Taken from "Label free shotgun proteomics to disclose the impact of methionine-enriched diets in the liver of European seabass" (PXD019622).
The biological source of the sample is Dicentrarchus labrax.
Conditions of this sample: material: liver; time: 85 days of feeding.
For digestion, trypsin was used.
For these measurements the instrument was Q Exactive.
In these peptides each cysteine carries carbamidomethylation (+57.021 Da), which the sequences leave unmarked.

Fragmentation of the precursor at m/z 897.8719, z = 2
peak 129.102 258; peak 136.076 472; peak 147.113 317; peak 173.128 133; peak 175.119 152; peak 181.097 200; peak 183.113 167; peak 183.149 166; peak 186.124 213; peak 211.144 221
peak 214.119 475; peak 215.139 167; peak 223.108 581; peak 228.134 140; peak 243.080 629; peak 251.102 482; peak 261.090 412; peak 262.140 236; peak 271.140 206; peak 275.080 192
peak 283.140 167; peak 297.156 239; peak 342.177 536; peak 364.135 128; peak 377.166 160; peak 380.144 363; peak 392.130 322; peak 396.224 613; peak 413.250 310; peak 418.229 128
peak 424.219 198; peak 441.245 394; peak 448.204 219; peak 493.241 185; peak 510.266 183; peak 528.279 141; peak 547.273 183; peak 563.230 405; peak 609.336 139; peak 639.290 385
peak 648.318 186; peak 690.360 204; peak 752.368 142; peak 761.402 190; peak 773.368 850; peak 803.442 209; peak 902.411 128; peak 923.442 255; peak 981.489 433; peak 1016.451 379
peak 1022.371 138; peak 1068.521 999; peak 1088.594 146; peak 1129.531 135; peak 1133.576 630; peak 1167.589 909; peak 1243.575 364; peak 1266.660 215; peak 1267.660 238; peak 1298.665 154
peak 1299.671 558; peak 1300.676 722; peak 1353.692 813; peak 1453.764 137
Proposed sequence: (ac)-SMMCGGLNEPIDADDK (almost certain, 99%)
Modified residues: acetylation on the N-terminus
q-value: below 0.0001
Protein match: Cystatin-B (CYTB, E6ZIU0)
Species: Dicentrarchus labrax
Precursor neutral mass: 1793.729 Da
Order taken from the database: S1-M2, P10-I11
Peak labels:
peak 129.102 258 "y1-H2O"; peak 136.076 472 "none"; peak 147.113 317 "y1"; peak 173.128 133 "none"; peak 175.119 152 "none"; peak 181.097 200 "none"; peak 183.113 167 "none"; peak 183.149 166 "none"; peak 186.124 213 "none"; peak 211.144 221 "none"
peak 214.119 475 "none"; peak 215.139 167 "none"; peak 223.108 581 "none"; peak 228.134 140 "internal GGL"; peak 243.080 629 "b2-H2O"; peak 251.102 482 "none"; peak 261.090 412 "b2"; peak 262.140 236 "y2"; peak 271.140 206 "none"; peak 275.080 192 "internal CGG"
peak 283.140 167 "none"; peak 297.156 239 "none"; peak 342.177 536 "internal GGLN"; peak 364.135 128 "a3"; peak 377.166 160 "y3"; peak 380.144 363 "none"; peak 392.130 322 "b3"; peak 396.224 613 "none"; peak 413.250 310 "none"; peak 418.229 128 "none"
peak 424.219 198 "none"; peak 441.245 394 "none"; peak 448.204 219 "y4"; peak 493.241 185 "none"; peak 510.266 183 "none"; peak 528.279 141 "none"; peak 547.273 183 "none"; peak 563.230 405 "y5"; peak 609.336 139 "none"; peak 639.290 385 "none"
peak 648.318 186 "none"; peak 690.360 204 "none"; peak 752.368 142 "none"; peak 761.402 190 "none"; peak 773.368 850 "y7"; peak 803.442 209 "none"; peak 902.411 128 "y8"; peak 923.442 255 "none"; peak 981.489 433 "none"; peak 1016.451 379 "y9"
peak 1022.371 138 "b9"; peak 1068.521 999 "none"; peak 1088.594 146 "none"; peak 1129.531 135 "y10"; peak 1133.576 630 "none"; peak 1167.589 909 "none"; peak 1243.575 364 "y12"; peak 1266.660 215 "none"; peak 1267.660 238 "none"; peak 1298.665 154 "none"
peak 1299.671 558 "none"; peak 1300.676 722 "none"; peak 1353.692 813 "none"; peak 1453.764 137 "none"